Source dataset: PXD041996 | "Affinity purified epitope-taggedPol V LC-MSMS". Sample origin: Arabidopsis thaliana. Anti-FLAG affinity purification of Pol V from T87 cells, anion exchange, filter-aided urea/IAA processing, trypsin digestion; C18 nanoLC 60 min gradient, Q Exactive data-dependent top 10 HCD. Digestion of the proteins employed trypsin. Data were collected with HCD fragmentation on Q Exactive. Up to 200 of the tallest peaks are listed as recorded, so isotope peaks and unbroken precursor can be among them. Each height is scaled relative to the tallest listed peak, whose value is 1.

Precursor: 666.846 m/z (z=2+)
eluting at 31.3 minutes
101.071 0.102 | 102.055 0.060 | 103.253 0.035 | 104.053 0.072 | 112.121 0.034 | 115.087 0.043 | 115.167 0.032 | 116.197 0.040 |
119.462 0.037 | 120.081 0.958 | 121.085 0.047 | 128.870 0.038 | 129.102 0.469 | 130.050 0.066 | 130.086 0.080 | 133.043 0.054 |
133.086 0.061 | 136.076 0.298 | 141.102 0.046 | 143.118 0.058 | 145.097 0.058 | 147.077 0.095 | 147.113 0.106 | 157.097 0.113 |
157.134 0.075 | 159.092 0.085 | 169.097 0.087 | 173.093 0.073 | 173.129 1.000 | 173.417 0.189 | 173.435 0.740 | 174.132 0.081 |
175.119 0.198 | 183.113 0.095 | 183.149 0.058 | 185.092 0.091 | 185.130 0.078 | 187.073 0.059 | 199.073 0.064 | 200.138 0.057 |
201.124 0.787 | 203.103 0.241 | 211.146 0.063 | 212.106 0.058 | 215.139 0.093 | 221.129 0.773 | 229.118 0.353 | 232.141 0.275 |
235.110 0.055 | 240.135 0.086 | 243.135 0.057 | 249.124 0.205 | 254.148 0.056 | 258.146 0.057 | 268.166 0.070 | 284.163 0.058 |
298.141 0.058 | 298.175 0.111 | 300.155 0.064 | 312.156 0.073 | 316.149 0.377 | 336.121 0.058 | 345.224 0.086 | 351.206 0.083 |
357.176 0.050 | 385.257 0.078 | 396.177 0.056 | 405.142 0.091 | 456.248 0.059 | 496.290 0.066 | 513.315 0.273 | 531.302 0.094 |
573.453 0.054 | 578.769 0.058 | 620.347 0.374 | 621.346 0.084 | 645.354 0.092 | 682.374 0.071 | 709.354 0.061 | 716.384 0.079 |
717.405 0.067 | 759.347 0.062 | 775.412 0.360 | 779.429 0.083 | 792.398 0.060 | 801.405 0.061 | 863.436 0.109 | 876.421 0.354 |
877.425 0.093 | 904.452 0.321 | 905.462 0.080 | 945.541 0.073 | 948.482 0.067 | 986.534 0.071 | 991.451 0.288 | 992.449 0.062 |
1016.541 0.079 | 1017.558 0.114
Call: SLDLEFDQPLR - confident
Modifications: none | Molecular formula: C59H93N15O20 | Theoretical neutral mass: 1331.6721 Da | Intensity explained: 35% | Precursor neutral mass: 1331.677 Da | Specificity: one end was not made by the enzyme | Order taken from the database: S1-L2, F6-D7, P9-L10
Peaks accounted for: 175.12: y1 | 385.26: y3 | 513.32: y4 | 775.41: y6 | 904.45: y7 | 201.12: b2 | 316.15: b3 | 496.29: y4-NH3 | 183.11: b2-H2O | 298.14: b3-H2O | 173.13: a2 | 101.07: immonium Q | 102.06: immonium E | 120.08: immonium F | 121.09: immonium F isotope | 174.13: a2 isotope | 905.46: y7 isotope